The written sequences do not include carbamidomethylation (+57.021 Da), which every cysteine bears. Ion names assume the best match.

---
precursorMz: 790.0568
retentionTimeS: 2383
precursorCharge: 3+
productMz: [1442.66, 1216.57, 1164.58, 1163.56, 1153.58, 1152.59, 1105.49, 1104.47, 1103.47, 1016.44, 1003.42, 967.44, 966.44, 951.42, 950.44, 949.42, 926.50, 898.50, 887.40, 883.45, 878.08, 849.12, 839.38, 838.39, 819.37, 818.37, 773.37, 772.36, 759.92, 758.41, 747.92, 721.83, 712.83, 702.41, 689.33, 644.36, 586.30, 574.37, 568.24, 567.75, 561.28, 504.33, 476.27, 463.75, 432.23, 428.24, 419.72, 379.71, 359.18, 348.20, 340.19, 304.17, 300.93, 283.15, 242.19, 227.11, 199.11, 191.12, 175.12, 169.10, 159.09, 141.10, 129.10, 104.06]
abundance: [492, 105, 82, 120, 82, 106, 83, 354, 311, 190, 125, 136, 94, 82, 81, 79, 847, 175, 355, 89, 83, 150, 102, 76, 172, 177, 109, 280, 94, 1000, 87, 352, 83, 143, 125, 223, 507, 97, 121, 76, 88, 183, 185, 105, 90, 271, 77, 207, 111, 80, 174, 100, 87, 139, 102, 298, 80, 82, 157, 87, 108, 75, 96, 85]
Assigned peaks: y1 +R (175.12) | y2 +E (304.17) | y3 +Q (432.23) | y5 +PG (586.30) | y8 +N[Deamidated]GE (887.40) | y9 +E (1016.44) | y10 +S (1103.47) | y11 +I (1216.57) | y13 +PE (1442.66) | y13++ (721.83) | b4 (476.27) | b6 +PA (644.36) | b7 +N (758.41) | b7++ (379.71) | b8++ +P (428.24) | b9 +A (926.50) | b9++ (463.75) | b11 +PE (1152.59) | y13-H2O++ (712.83) | b8-NH3++ (419.72) | a9 (898.50) | int(PA-CO) (141.10) | int(PA) (169.10) | int(TP) (199.11) | int(PE) (227.11) | int(PAN) (283.15) | int(PEI) (340.19) | y10 isotope (1104.47)
Proposed sequence: RFATPANPAPEISEN[Deamidated]GEPGQER - 99%
Intensity explained: 64% | Cleavages seen: 13 of 21 | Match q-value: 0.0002 | Precursor neutral mass: 2367.149 Da | Order taken from the database: R1-T4, P5-A6, P10-E11, N15-E17, P18-G19

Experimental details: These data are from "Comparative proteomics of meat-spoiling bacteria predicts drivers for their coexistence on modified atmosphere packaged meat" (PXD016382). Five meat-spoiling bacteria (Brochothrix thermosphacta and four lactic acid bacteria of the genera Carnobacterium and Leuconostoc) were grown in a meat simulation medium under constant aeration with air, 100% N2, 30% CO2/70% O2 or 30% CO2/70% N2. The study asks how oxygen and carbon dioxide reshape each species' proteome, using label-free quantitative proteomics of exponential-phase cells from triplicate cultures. Conditions of this sample: material: bacterial cells; medium: meat simulation medium; time: exponential growth phase. The digesting enzyme was trypsin. Peptides were fragmented with HCD and the spectra were recorded on Q Exactive HF-X.